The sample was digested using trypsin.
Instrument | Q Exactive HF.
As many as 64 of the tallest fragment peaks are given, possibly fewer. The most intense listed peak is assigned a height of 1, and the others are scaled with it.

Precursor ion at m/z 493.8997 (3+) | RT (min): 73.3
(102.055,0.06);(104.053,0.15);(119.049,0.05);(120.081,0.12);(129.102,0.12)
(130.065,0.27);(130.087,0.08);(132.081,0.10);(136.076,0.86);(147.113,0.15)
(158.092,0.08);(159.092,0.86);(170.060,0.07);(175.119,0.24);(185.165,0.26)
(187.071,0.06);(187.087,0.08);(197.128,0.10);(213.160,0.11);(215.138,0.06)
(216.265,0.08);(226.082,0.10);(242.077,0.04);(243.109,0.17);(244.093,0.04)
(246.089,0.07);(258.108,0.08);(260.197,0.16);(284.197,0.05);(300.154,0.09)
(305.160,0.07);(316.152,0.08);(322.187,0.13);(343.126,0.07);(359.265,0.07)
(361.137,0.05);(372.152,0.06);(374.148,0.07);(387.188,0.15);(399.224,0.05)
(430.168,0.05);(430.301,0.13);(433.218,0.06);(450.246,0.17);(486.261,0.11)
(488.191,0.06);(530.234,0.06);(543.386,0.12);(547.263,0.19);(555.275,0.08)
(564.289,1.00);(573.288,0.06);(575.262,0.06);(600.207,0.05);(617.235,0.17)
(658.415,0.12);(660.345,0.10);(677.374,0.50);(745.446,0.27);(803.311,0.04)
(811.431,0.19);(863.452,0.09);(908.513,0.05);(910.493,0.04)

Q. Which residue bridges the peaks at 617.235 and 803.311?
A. The residue matching the gap of 186.076 is tryptophan (W), residue mass 186.079.

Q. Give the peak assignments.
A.
| m/z | ion |
|---|---|
| 175.12 | y1 |
| 322.19 | y2 |
| 450.25 | y3 |
| 564.29 | y4 |
| 677.37 | y5 |
| 863.45 | y6 |
| 246.09 | b2 |
| 374.15 | b3 |
| 488.19 | b4 |
| 617.24 | b5 |
| 803.31 | b6 |
| 158.09 | y1-NH3 |
| 305.16 | y2-NH3 |
| 433.22 | y3-NH3 |
| 547.26 | y4-NH3 |
| 660.35 | y5-NH3 |
| 600.21 | b5-NH3 |
| 226.08 | internal NE-H2O |
| 243.11 | internal NQ |
| 244.09 | internal NE |
| 372.15 | internal QNE |
| 102.06 | immonium E |
| 104.05 | immonium M |
| 120.08 | immonium F |
| 159.09 | immonium W |

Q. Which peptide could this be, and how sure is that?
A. MNQNEWLNQFR
Posterior probability: 99%
Alternatives: none in contention
Likely interfering peptide: LVGSDTYSDLAVIK [z=3] - y1 147.11, b2 213.16, y2 260.20, y3 359.27, y4 430.30, y5 543.39, b6 573.29, y6 658.42, y7 745.45, y8 908.51